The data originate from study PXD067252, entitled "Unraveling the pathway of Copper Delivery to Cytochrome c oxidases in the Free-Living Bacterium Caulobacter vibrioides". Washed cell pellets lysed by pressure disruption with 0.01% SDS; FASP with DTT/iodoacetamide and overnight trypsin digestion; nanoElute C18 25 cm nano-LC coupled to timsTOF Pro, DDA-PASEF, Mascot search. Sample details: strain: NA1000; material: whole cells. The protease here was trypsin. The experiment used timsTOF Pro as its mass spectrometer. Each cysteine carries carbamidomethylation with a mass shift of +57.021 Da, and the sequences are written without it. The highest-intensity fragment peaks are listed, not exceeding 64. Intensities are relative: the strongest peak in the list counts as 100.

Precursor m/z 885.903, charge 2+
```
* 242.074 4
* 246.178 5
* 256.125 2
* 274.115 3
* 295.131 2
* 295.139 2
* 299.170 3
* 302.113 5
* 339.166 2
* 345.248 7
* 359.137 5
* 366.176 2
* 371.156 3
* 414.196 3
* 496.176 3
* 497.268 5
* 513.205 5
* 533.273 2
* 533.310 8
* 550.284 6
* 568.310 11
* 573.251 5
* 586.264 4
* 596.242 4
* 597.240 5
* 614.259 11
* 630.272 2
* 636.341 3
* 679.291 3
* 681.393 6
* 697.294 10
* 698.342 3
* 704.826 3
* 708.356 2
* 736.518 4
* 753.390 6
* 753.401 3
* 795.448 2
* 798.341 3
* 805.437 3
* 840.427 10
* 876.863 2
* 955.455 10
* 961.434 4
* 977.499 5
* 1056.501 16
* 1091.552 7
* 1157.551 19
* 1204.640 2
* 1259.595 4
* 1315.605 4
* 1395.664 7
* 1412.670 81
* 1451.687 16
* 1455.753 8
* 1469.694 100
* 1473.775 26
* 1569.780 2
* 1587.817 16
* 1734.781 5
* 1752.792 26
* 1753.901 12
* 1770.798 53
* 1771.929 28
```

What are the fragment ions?
246.178 = y2, 345.248 = y3, 533.310 = y5, 753.401 = y7, 840.427 = y8, 955.455 = y9, 1056.501 = y10, 1157.551 = y11, 1315.605 = y13, 1412.670 = y14, 1469.694 = y15, 302.113 = b2, 359.137 = b3, 513.205 = b5, 614.259 = b6, 1395.664 = y14-NH3, 1451.687 = y15-H2O, 596.242 = b6-H2O, 697.294 = b7-H2O, 798.341 = b8-H2O, 274.115 = a2, 586.264 = a6, 1770.798 = p, 573.251 = internal-PGTTTD

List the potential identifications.
DWGPGTTTDSGYGMVVK
Confidence in the match: 99%
Also possible: n/a

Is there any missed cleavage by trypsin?
The peptide contains none.

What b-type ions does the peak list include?
b2, b3, b5 and b6.